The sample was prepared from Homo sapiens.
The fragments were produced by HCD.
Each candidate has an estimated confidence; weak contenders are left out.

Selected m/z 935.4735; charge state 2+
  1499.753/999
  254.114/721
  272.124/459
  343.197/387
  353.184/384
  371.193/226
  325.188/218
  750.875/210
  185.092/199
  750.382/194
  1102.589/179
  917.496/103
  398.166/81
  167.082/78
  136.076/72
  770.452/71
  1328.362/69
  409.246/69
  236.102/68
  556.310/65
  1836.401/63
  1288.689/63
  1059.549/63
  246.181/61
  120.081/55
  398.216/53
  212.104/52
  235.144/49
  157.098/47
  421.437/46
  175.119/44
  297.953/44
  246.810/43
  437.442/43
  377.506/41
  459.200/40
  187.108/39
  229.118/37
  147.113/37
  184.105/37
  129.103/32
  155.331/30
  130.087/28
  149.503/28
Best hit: PSSVPNADNAFTLFYVK, probability 99%
Elemental formula: C87H128N20O26
Precursor mass error: +0.8 ppm
Explained intensity: 77%
Source protein: Conserved oligomeric Golgi complex subunit 3 (COG3, Q96JB2)
Stretches of unproven order: P1-S2, P5-D8, N9-F11, T12-L13
Explained peaks: 1499.75 = y13, 254.11 = b3-H2O, 272.12 = b3, 343.20 = a4, 353.18 = b4-H2O, 371.19 = b4, 185.09 = b2, 750.38 = y13²⁺, 1102.59 = y9, 398.17 = int. PNAD, 167.08 = b2-H2O, 136.08 = immonium Y, 770.45 = y6, 409.25 = y3, 556.31 = y4, 246.18 = y2, 120.08 = immonium F, 212.10 = int. PN, 157.10 = a2, 187.11 = int. SV, 147.11 = y1, 129.10 = y1-H2O, 130.09 = y1-NH3